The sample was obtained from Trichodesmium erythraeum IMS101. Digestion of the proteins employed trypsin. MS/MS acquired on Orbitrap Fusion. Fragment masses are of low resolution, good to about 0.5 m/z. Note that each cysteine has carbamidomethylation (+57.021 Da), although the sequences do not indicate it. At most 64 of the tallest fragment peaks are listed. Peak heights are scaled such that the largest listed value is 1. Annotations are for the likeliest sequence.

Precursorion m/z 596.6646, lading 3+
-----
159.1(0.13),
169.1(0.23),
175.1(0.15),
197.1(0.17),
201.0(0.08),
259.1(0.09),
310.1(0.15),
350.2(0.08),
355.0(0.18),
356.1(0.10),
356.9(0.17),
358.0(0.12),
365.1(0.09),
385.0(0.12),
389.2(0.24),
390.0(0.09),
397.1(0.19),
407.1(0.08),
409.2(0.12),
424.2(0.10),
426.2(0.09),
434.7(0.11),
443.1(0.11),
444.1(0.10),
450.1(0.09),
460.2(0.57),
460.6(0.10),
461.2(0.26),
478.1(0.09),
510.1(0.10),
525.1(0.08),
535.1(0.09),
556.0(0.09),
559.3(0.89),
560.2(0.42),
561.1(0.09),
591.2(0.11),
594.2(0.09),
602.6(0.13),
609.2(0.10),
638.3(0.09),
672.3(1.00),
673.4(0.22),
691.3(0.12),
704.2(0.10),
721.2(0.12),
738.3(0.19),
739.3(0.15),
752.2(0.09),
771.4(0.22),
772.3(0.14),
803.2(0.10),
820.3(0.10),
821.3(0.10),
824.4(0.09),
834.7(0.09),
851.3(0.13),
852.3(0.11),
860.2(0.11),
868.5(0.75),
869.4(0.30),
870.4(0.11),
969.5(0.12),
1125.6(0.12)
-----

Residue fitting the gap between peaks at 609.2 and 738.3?
The spacing of 129.1 matches glutamate (E), whose residue mass is 129.0.

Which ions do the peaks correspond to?
310.1 is y2 +YK, 510.1 is y4 +LS, 609.2 is y5 +V, 738.3 is y6 +E, 851.3 is y7 +I, 426.2 is y7++, 824.4 is b8, 460.2 is b9-H2O++, 159.1 is a2, 397.1 is y3 or b4, 559.3 is y10-H2O++ or y10-NH3++

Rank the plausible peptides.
{"ADLPQEGLLIEVLSYK": "99%"}

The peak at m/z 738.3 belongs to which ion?
m/z 738.3: y6, the last 6 residues (EVLSYK), charge 1+.

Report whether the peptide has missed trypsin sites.
None present.